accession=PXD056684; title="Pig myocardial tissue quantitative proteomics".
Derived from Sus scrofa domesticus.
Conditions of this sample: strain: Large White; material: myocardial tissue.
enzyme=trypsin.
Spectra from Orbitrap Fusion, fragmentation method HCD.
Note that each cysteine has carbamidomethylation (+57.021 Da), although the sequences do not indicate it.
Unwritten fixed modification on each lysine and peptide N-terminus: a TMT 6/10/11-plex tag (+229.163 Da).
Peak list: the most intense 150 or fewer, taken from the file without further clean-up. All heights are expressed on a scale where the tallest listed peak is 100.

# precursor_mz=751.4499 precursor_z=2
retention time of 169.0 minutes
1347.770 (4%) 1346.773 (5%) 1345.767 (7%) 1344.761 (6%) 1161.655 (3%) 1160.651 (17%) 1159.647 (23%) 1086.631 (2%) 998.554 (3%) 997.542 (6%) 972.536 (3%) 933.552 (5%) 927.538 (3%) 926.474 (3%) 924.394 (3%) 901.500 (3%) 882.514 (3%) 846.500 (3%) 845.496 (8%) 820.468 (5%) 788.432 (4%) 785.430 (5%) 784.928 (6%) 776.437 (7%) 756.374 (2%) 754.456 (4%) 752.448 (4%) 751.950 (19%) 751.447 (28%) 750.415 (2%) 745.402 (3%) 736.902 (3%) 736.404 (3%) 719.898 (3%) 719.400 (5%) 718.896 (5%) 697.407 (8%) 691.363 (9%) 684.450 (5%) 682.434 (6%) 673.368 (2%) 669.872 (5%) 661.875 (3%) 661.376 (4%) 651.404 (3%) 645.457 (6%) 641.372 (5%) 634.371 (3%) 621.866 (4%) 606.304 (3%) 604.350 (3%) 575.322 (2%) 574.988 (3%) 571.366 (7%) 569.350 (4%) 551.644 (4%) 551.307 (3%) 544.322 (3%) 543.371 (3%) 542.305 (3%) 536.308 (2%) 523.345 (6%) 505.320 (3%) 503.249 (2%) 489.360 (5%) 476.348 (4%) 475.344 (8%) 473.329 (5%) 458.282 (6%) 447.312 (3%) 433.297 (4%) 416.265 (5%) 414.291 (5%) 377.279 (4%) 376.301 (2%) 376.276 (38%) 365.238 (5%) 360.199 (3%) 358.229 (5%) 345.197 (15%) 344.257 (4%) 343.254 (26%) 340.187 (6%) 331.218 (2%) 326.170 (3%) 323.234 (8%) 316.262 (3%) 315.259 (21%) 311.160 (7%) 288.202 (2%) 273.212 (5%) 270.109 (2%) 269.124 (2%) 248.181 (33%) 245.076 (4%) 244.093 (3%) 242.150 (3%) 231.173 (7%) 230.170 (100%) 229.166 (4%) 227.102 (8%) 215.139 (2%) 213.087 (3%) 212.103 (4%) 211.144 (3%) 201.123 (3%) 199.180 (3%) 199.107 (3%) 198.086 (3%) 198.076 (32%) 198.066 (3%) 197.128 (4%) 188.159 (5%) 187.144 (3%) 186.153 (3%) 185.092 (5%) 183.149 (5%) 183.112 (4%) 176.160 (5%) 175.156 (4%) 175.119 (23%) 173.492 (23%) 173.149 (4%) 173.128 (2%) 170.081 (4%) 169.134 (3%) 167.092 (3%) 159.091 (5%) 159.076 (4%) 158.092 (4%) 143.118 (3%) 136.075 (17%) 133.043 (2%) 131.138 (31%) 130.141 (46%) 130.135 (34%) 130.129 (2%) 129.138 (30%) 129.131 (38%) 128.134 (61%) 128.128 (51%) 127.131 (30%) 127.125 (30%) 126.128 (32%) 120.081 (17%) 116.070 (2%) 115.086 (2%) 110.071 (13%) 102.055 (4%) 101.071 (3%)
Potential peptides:
#1 LPEIYIQLQR, firm, 99%
Modifications: only the fixed ones | Chemical formula: C67[13C]4H117N16[15N]O18 | Calculated monoisotopic mass: 1500.8867 Da | Precursor error: -1.0 ppm | Protein match: EH domain containing 4 (EHD4, A0A4X1V093) | Taxon: Sus scrofa | Measured neutral mass: 1500.885 Da
Peak annotations: 230.170 [cleaved tag], 128.134 [reporter], 128.128 [reporter], 130.141 [reporter], 129.131 [reporter], 130.135 [reporter], 126.128 [reporter], 131.138 [reporter], 127.125 [reporter], 129.138 [reporter], 127.131 [reporter], 751.447 [precursor++], 343.254 [b1+], 175.119 [y1+], 1159.647 [y9+], 315.259 [a1+], 751.950 [precursor++ M+1], 1160.651 [y9+ M+1], 136.075 [Y immonium], 845.496 [b5+], 231.173 [cleaved tag M+1], 682.434 [b4+], 933.552 [y7+], 416.265 [y3+], 820.468 [y6+], 158.092 [y1-NH3+], 344.257 [b1+ M+1], 569.350 [b3+], 102.055 [E immonium], 752.448 [precursor++ M+2], 316.262 [a1+ M+1], 846.500 [b5+ M+1], 1161.655 [y9+ M+2], 101.071 [Q immonium], 544.322 [y4+], 1086.631 [b7+], 130.129 [reporter]